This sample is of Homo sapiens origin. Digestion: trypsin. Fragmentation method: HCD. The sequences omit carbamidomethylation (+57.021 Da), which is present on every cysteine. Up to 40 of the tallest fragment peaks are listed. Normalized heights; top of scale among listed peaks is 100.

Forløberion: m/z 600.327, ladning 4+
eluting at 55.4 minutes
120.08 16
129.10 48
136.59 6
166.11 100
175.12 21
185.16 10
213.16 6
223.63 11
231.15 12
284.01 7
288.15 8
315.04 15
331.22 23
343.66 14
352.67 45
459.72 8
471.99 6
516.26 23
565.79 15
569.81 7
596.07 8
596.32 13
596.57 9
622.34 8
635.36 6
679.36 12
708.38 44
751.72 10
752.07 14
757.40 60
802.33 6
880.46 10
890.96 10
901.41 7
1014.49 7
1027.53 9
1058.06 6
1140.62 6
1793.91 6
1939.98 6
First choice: KFSVRYFLNLVLVDEEDRR [very high]
Chemical formula: C109H172N30O31; Calculated monoisotopic mass: 2397.2805 Da; Organism: Homo sapiens
Matched peaks:
175.12	y1
331.22	y2
166.11	y2^2
223.63	y3^2
288.15	y4^2
352.67	y5^2
459.72	y7^2
516.26	y8^2
565.79	y9^2
622.34	y10^2
679.36	y11^2
890.96	y14^2
708.38	y17^3
757.40	y18^3
343.66	y5-18^2
802.33	y6-17
1014.49	y8-17
569.81	b9-17^2
596.07	p-17^4
185.16	LV-28 internal
213.16	LV internal
120.08	F immonium
596.32	p-17^4 iso1